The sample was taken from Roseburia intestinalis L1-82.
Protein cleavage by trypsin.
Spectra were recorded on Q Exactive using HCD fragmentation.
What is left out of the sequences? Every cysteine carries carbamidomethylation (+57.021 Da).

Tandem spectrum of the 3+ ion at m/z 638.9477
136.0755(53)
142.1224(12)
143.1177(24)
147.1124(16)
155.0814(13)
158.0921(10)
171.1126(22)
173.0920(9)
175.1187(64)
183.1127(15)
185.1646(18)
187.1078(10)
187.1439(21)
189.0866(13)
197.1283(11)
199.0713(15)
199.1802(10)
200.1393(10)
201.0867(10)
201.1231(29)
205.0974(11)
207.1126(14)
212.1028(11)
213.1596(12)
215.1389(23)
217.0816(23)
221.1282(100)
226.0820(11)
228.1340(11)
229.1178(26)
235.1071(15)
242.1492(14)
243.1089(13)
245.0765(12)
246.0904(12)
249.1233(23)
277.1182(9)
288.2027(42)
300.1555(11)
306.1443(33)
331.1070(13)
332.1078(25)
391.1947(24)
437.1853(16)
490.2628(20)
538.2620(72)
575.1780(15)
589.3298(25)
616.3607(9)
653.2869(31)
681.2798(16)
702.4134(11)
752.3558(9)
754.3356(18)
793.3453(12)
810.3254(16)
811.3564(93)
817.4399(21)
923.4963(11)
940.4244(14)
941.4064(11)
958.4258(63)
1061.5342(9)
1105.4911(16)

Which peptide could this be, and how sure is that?
TFGMMNQFFGTDFSER - high

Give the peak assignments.
* 175.1187 = y1
* 391.1947 = y3
* 538.2620 = y4
* 653.2869 = y5
* 754.3356 = y6
* 811.3564 = y7
* 958.4258 = y8
* 1105.4911 = y9
* 249.1233 = b2
* 306.1443 = b3
* 437.1853 = b4
* 810.3254 = b7
* 158.0921 = y1-17
* 793.3453 = y7-18
* 941.4064 = y8-17
* 221.1282 = a2
* 189.0866 = internal TD-28
* 199.0713 = internal TD-18
* 205.0974 = internal FG
* 207.1126 = internal FS-28
* 217.0816 = internal TD
* 235.1071 = internal FS
* 243.1089 = internal NQ
* 246.0904 = internal MN

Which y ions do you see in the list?
y1, y3, y4, y5, y6, y7, y8 and y9.

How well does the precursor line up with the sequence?
We calculate m/z 638.9432, so the error is +7.1 ppm.

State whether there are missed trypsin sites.
None present.